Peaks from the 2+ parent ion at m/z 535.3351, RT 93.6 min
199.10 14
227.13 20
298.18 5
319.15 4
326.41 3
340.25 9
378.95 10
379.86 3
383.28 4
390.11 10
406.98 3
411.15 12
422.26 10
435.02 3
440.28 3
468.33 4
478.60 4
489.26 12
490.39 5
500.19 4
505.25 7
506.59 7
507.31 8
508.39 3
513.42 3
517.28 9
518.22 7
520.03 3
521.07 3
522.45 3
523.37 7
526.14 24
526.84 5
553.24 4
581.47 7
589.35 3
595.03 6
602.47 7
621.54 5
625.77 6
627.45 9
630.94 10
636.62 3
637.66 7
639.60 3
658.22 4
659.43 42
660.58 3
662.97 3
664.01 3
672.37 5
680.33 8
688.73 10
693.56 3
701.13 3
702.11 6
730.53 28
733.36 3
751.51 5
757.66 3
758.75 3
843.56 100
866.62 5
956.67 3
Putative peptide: LILAGLVADGK 99%
Modified residues: none
Chemical formula: C49H88N12O14
Precursor mass error: +1.3 ppm
Bond coverage: 9 of 10
Protein match: UDP-N-acetylglucosamine 1-carboxyvinyltransferase 1 (murA1, Q931H5)
Observed mass: 1068.656 Da
Order taken from the database: G10-K11
Fragment assignments:
- y3, 319.15
- y4, 390.11
- y5, 489.26
- y6, 602.47
- y7, 659.43
- y8, 730.53
- y9, 843.56
- y9^2, 422.26
- y10, 956.67
- b2, 227.13
- b3, 340.25
- b4, 411.15
- b5, 468.33
- b6, 581.47
- b7, 680.33
- b8, 751.51
- b9, 866.62
- a2, 199.10
- a4, 383.28
- precursor-18^2, 526.14
- y5 13C, 490.39
- y7 13C, 660.58

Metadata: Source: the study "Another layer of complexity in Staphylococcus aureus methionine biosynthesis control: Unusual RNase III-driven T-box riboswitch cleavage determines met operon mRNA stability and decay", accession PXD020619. Origin (species): Staphylococcus aureus subsp. aureus str. Newman. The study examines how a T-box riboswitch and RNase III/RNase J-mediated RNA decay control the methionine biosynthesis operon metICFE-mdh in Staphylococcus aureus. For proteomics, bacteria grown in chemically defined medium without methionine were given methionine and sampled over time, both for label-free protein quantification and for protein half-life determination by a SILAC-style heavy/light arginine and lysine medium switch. Peptides were produced with trypsin as the protease. Frag. method: CID. The fragment scans are low resolution (about ±0.5 m/z).